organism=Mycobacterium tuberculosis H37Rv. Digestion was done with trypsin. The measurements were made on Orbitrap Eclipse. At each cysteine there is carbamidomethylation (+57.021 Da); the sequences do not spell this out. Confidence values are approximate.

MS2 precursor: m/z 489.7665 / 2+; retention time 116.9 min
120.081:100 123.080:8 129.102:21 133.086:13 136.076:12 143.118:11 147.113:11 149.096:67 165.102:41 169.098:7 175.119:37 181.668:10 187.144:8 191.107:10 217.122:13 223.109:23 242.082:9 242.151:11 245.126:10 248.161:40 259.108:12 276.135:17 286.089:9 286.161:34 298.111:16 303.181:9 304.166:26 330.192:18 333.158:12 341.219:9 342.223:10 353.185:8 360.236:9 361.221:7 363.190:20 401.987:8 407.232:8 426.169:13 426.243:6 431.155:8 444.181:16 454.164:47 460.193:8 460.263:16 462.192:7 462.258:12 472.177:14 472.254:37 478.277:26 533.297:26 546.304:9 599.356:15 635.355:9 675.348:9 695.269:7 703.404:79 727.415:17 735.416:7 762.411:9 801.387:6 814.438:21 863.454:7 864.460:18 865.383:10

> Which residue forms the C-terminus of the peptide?
Lysine, K.

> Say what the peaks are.
147.113 [y1], 248.161 [y2], 363.190 [y3], 462.258 [y4], 533.297 [y5], 703.404 [y7], 276.135 [b2], 333.158 [b3], 129.102 [y1-H2O], 814.438 [y8-NH3], 407.232 [y8-H2O(2+)], 259.108 [b2-NH3], 242.151 [internal GLA], 341.219 [internal GLAV], 120.081 [imm F]

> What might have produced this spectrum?
FQGLAVDTK, 99%

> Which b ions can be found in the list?
b2 and b3.

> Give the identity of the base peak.
m/z 120.081, ion imm F, the immonium ion of phenylalanine.

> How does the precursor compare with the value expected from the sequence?
Referenced to the computed m/z of 489.7664, the error is +0.3 ppm.